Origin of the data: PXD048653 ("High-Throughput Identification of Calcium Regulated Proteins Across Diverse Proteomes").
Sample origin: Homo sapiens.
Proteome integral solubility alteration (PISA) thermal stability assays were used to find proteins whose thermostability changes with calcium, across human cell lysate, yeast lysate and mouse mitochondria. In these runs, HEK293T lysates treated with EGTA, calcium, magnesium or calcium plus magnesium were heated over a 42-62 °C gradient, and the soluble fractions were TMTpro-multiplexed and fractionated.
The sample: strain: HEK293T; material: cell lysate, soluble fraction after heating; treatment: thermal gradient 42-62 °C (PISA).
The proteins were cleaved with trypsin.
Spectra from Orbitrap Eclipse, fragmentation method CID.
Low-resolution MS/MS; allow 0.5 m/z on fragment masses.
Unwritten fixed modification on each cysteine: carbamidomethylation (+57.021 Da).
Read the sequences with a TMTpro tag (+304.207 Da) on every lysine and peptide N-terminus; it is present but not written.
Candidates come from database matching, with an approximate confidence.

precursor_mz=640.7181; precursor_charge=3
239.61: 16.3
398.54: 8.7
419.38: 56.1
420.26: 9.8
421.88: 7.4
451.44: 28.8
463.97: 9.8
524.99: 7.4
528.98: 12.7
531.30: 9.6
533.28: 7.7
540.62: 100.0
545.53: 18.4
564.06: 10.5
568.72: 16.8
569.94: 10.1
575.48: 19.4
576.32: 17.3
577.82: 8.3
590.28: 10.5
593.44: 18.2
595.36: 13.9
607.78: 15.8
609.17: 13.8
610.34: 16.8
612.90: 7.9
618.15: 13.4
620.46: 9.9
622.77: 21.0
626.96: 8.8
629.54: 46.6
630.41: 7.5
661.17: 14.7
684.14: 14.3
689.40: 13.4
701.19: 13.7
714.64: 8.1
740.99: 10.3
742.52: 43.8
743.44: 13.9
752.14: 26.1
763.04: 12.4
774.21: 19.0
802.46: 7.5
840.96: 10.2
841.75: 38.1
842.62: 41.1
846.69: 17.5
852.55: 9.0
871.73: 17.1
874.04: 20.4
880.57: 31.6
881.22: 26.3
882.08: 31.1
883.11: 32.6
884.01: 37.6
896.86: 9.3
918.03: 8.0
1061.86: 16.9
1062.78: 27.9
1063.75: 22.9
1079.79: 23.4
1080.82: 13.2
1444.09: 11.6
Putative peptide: NPLLVPLLYDFRR
Confidence: near certain
Calculated monoisotopic mass: 1919.1317 Da
Precursor error: +0.4 ppm
Bonds covered: 5 of 12
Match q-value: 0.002
Protein match: Histone-lysine N-methyltransferase SETDB1 (SETDB1, Q15047)
Location: 598-610
Species: Homo sapiens
Observed mass: 1919.132 Da
Matched peaks:
419.38: b1
420.26: b1 isotope
540.62: y8++
575.48: y4-H2O
590.28: y9++
593.44: y4
629.54: b3
630.41: b3 isotope
714.64: a4
742.52: b4
743.44: b4 isotope
841.75: b5
1079.79: y8
1080.82: y8 isotope